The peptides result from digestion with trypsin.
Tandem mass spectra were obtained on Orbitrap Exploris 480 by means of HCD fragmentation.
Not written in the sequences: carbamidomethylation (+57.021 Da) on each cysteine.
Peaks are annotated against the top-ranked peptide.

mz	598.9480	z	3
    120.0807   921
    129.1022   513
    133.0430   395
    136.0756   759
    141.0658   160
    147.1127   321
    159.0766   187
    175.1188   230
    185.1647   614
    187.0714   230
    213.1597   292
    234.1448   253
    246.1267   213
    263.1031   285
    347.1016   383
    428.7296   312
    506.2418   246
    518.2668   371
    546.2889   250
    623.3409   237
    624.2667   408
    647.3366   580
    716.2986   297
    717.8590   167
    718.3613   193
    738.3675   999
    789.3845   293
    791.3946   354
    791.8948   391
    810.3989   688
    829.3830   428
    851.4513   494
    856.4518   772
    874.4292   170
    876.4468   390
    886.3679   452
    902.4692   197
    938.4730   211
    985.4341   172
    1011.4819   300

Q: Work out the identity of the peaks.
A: 175.1188 y1 | 546.2889 y4 | 647.3366 y5 | 810.3989 y6 | 263.1031 b5^2+ | 624.2667 b6 | 886.3679 b8 | 985.4341 b9 | 120.0807 immonium F | 136.0756 immonium Y

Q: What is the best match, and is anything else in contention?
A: THNDGVFDVYTEEIR
Conf.: high
Not ruled out: none in contention
Further peaks fit a co-eluting peptide: ADCIDFLESK/2 at m/z 599.28, with 147.1127 y1 | 187.0714 b2 | 234.1448 y2 | 347.1016 b3 | 623.3409 y5 | 738.3675 y6 | 851.4513 y7 | 1011.4819 y8